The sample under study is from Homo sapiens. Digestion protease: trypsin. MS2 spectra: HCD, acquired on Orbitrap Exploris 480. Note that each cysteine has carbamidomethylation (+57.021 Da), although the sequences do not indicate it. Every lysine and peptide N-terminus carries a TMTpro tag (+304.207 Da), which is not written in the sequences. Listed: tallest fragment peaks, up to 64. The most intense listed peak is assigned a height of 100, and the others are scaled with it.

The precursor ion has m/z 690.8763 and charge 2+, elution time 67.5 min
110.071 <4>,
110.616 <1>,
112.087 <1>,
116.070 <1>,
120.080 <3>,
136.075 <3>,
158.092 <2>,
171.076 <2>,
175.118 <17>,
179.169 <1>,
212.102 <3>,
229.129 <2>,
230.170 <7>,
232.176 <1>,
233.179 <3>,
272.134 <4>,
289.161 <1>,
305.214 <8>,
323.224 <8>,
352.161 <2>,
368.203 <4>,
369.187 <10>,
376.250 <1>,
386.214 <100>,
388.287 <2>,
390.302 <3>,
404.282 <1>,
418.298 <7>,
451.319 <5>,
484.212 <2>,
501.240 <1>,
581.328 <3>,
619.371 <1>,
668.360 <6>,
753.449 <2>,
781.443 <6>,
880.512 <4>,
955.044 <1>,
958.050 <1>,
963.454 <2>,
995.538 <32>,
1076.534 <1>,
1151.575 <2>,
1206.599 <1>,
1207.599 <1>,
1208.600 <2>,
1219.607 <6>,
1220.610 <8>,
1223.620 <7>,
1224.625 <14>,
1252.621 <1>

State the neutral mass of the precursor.
First m/z − 1.00728, then × 2: 1379.738 Da.

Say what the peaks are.
112.087 is imm. R-17, 158.092 is y1-17, 175.118 is y1, 212.102 is int. PN, 272.134 is y2-17, 289.161 is y2, 305.214 is tag ion, 368.203 is y3-18, 369.187 is y3-17, 386.214 is y3, 390.302 is a1, 418.298 is b1, 484.212 is y4-17, 501.240 is y4, 581.328 is b2, 668.360 is b3, 753.449 is a4, 781.443 is b4, 880.512 is b5, 963.454 is y8, 995.538 is b6

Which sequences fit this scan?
{"IM[Dioxidation]SIVDPNR": "probable"}